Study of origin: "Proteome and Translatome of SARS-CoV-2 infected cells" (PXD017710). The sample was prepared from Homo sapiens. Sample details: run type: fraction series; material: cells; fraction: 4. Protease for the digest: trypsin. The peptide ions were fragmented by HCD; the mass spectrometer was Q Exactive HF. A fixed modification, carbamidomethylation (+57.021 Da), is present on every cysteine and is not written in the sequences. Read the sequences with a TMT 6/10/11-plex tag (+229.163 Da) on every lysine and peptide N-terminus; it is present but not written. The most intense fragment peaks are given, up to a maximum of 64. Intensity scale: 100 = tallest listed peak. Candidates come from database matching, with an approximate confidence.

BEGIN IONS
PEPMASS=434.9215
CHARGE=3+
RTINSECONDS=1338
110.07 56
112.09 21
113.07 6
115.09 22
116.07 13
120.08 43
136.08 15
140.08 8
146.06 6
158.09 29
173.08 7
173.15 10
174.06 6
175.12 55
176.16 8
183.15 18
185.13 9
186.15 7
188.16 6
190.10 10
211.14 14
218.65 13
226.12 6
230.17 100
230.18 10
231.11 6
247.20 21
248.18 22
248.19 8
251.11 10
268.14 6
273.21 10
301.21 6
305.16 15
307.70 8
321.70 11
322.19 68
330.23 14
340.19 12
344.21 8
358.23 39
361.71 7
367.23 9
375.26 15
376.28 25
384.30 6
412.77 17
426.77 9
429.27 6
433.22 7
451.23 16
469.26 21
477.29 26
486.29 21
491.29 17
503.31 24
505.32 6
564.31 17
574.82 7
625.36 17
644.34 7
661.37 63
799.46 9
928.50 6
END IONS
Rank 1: QQRPLEFR (99%)
Precursor mass error: +1.5 ppm | Cleavages seen: 7 of 7 | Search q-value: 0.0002 | Protein match: Myeloid leukemia factor 2 (MLF2, Q15773) | Protein positions: 205-212 | Observed mass: 1301.743 Da
Fragment matches: 112.09 imm. R-NH3, 120.08 imm. F, 158.09 y1-NH3, 175.12 y1, 183.15 int. PL-CO, 211.14 int. PL, 226.12 y3++, 230.17 cleaved tag, 305.16 y2-NH3, 321.70 b3++, 322.19 y2, 330.23 a1, 340.19 int. PLE, 358.23 b1, 361.71 b4-NH3++, 426.77 b5++, 433.22 y3-H2O, 451.23 y3, 469.26 b2-NH3, 486.29 b2, 491.29 b6++, 564.31 y4, 625.36 b3-NH3, 644.34 y5-NH3, 661.37 y5, 799.46 y6-H2O, 928.50 y7-NH3